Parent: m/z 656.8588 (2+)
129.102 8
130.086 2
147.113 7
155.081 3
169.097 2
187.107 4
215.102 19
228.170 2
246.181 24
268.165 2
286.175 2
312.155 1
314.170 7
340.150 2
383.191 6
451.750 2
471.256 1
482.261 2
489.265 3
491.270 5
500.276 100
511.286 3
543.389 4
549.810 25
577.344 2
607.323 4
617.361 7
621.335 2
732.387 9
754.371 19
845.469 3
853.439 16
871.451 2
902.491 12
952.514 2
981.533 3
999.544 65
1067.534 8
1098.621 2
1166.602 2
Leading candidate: VDVPGIDKQDVK, very high, 99%
PTMs: none
Monoisotopic mass: 1311.7034 Da
Bond coverage: 11 of 11
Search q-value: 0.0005
Neutral mass: 1311.703 Da
Residues whose order the peaks leave open: none
Marked peaks:
129.102 y1-H2O
130.086 y1-NH3
147.113 y1
155.081 internal-PG
187.107 a2
215.102 b2
228.170 y2-H2O
246.181 y2
268.165 internal-PGI
286.175 a3
312.155 internal-DVP
314.170 b3
383.191 internal-PGID
451.750 y8++
471.256 y4-H2O
489.265 y4
491.270 y9-H2O++
500.276 y9++
511.286 internal-PGIDK
549.810 y10++
607.323 y11++
617.361 y5
732.387 y6
845.469 y7
902.491 y8
952.514 b9
981.533 y9-H2O
999.544 y9
1067.534 b10
1098.621 y10
1166.602 b11

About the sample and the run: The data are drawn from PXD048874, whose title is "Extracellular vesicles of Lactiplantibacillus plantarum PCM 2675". Proteins carried in extracellular vesicles of the probiotic Lactiplantibacillus plantarum PCM 2675 were identified by shotgun proteomics. Vesicles were isolated from cells grown on MRS agar, and two biological replicates were analysed; there is no comparison group in this dataset. Recorded for this sample: organism: Lactiplantibacillus plantarum; strain: PCM 2675; material: extracellular vesicles; medium: MRS agar. Protease used: trypsin. Measurements were performed with Q Exactive HF as the instrument.